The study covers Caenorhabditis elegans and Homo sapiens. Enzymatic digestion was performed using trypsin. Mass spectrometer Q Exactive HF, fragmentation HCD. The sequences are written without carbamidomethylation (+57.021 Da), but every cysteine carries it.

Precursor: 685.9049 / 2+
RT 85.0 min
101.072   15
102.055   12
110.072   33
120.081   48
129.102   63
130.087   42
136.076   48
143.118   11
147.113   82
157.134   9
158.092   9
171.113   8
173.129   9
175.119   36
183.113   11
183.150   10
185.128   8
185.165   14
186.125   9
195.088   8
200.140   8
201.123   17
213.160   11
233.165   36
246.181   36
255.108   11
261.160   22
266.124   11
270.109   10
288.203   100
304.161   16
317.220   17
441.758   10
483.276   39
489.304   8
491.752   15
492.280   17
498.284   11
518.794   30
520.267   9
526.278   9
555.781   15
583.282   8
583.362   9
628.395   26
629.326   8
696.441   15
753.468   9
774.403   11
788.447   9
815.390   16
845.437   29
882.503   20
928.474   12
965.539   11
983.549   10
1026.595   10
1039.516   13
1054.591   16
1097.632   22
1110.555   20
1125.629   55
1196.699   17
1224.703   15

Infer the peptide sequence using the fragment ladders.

A neutral mass of 1369.795 Da follows from the precursor at m/z 685.9049 with charge 2+.

y series, read from the C-terminus, starting from water plus a proton (19.018):
y1 147.113: +128.095 = K
y2 246.181: +99.068 = V
y3 317.220: +71.039 = A
y5 489.304: +172.084 = a gap that may be A + T (this step gives no order)
y 788.447: +299.143 = a stretch that the mass alone does not identify
The whole peptide (MH+) lies 582.36 above the last y ion, matching a stretch that the mass alone does not identify

b ladder (N-terminus first), start = proton (1.007):
b 583.362: +582.355 = a stretch that the mass alone does not identify
b 696.441: +113.079 = L/I
b 753.468: +57.027 = G
b 882.503: +129.035 = E
b 983.549: +101.046 = T
b 1054.591: +71.042 = A
b 1125.629: +71.038 = A
b 1224.703: +99.074 = V
Final b -> MH+ less water: 128.09 = K

Combined: [582.355 Da]LGETAAVK. These steps give only the mass of each gap. I and L are not distinguished.

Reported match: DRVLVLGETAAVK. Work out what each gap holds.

DRVLV accounts for the 582.355 gap (calc. 582.349).
Total: 1369.793 Da calculated, 1369.795 Da from the precursor.

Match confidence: confident, 99%
Annotated peaks:
ion	m/z
y1	147.113
y2	246.181
y3	317.220
y5	489.304
y8	788.447
y12^2	628.395
b5	583.362
b6	696.441
b7	753.468
b8	882.503
b8^2	441.758
b9	983.549
b9^2	492.280
b10	1054.591
b11	1125.629
b12	1224.703
y1-H2O	129.102
y1-NH3	130.087
b2-NH3	255.108
b9-H2O	965.539
b9-H2O^2	483.276
b10-H2O^2	518.794
a10	1026.595
a11	1097.632
a12	1196.699
immonium E	102.055